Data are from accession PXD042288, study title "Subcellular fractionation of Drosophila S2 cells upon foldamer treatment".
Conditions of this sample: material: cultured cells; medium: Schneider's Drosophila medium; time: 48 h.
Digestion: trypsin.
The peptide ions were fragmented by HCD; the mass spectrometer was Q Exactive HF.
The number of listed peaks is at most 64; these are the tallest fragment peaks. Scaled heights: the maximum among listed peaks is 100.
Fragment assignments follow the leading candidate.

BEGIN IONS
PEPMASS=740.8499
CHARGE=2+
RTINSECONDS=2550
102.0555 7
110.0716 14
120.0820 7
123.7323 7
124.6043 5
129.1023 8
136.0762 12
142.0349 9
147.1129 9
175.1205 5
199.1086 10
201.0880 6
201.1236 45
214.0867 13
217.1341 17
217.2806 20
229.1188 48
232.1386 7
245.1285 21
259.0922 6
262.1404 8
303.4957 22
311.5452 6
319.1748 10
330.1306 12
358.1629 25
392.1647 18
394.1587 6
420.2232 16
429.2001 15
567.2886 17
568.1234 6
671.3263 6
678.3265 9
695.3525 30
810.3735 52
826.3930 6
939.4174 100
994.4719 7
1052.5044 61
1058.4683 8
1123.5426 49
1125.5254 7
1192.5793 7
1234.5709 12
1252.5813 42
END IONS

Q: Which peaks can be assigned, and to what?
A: 175.1205 -> y1, 232.1386 -> y2, 319.1748 -> y3, 420.2232 -> y4, 567.2886 -> y5, 695.3525 -> y6, 810.3735 -> y7, 939.4174 -> y8, 1052.5044 -> y9, 1123.5426 -> y10, 1252.5813 -> y11, 229.1188 -> b2, 358.1629 -> b3, 429.2001 -> b4, 671.3263 -> b6, 678.3265 -> y6-NH3, 1234.5709 -> y11-H2O, 201.1236 -> a2, 201.0880 -> internal-Q[Deamidated]A, 259.0922 -> internal-EQ[Deamidated], 330.1306 -> internal-EQ[Deamidated]A, 102.0555 -> Imm-E, 120.0820 -> Imm-F

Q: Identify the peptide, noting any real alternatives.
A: VEQ[Deamidated]ALEDQFTSGR
Confidence in the match: secure
Other candidates: n/a

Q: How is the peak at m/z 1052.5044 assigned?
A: The m/z 1052.5044 peak is y9, meaning the last 9 residues (LEDQFTSGR), charge 1+.

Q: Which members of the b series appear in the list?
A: b2, b3, b4 and b6.